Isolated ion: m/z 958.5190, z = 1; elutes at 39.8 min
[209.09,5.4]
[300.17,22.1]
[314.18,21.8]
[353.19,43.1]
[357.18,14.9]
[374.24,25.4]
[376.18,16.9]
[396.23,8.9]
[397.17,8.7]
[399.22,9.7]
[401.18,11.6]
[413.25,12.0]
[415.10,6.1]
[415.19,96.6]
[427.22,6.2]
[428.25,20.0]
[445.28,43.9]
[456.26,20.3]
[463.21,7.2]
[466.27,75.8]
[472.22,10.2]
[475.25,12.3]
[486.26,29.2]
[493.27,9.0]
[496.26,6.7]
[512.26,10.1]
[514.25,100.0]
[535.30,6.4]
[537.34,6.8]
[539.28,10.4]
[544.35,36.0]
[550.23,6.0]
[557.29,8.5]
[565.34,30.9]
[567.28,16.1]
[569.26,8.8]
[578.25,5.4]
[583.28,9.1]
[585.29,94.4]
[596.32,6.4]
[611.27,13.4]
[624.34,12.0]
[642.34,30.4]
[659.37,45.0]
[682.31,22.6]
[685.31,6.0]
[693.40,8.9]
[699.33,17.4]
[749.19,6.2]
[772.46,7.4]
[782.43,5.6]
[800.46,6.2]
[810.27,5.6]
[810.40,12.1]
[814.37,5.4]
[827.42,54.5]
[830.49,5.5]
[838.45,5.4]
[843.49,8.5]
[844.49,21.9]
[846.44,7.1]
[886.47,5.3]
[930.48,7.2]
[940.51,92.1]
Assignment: DALDVANKI
Reliability: high
Calculated monoisotopic mass: 957.5131 Da
Error: -1.4 ppm
Matched intensity: 64%
Backbone bonds with an ion: 8 of 8
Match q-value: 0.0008
Species: Homo sapiens
What each peak is:
[209.09,5.4] [?]
[300.17,22.1] [b3]
[314.18,21.8] [int. ANK]
[353.19,43.1] [?]
[357.18,14.9] [?]
[374.24,25.4] [y3]
[376.18,16.9] [?]
[396.23,8.9] [?]
[397.17,8.7] [b4-H2O]
[399.22,9.7] [int. ALDV]
[401.18,11.6] [?]
[413.25,12.0] [int. VANK]
[415.10,6.1] [?]
[415.19,96.6] [b4]
[427.22,6.2] [?]
[428.25,20.0] [y4-NH3]
[445.28,43.9] [y4]
[456.26,20.3] [?]
[463.21,7.2] [?]
[466.27,75.8] [?]
[472.22,10.2] [?]
[475.25,12.3] [?]
[486.26,29.2] [a5]
[493.27,9.0] [?]
[496.26,6.7] [b5-H2O]
[512.26,10.1] [?]
[514.25,100.0] [b5]
[535.30,6.4] [?]
[537.34,6.8] [?]
[539.28,10.4] [?]
[544.35,36.0] [y5]
[550.23,6.0] [?]
[557.29,8.5] [?]
[565.34,30.9] [?]
[567.28,16.1] [b6-H2O]
[569.26,8.8] [?]
[578.25,5.4] [?]
[583.28,9.1] [?]
[585.29,94.4] [b6]
[596.32,6.4] [?]
[611.27,13.4] [?]
[624.34,12.0] [?]
[642.34,30.4] [y6-NH3]
[659.37,45.0] [y6]
[682.31,22.6] [b7-NH3]
[685.31,6.0] [?]
[693.40,8.9] [?]
[699.33,17.4] [b7]
[749.19,6.2] [?]
[772.46,7.4] [y7]
[782.43,5.6] [?]
[800.46,6.2] [?]
[810.27,5.6] [?]
[810.40,12.1] [b8-NH3]
[814.37,5.4] [?]
[827.42,54.5] [b8]
[830.49,5.5] [?]
[838.45,5.4] [?]
[843.49,8.5] [y8]
[844.49,21.9] [?]
[846.44,7.1] [?]
[886.47,5.3] [?]
[930.48,7.2] [?]
[940.51,92.1] [precursor-H2O]

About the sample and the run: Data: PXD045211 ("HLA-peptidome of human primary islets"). Species of origin: Homo sapiens. Peptides analyzed as is, no protease digest. Note that the instrument was timsTOF SCP.